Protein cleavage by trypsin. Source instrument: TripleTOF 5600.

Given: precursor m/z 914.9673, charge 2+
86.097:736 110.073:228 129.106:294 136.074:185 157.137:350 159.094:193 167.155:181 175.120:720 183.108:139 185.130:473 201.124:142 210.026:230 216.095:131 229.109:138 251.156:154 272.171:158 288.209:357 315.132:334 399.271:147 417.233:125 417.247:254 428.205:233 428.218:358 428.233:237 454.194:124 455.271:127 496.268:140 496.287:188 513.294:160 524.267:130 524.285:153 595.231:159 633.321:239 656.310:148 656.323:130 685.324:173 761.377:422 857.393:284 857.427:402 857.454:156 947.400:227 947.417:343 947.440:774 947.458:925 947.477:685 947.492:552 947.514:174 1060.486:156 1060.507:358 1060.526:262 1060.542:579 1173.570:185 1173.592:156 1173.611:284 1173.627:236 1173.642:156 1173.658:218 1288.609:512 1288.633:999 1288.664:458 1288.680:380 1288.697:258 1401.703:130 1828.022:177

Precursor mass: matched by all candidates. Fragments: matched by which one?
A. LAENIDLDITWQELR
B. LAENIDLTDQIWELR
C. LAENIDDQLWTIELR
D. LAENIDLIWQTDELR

Answer: D

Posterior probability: 0.99
Fragment ions:
  175.120 y1
  417.247 y3
  633.321 y5
  761.377 y6
  947.458 y7
  1060.542 y8
  1173.627 y9
  1288.664 y10
  185.130 b2
  428.218 b4
  656.323 b6
  524.267 b5-NH3
  315.132 int. AEN
  428.233 int. IWQ
  86.097 imm(L/I)
  159.094 imm(W)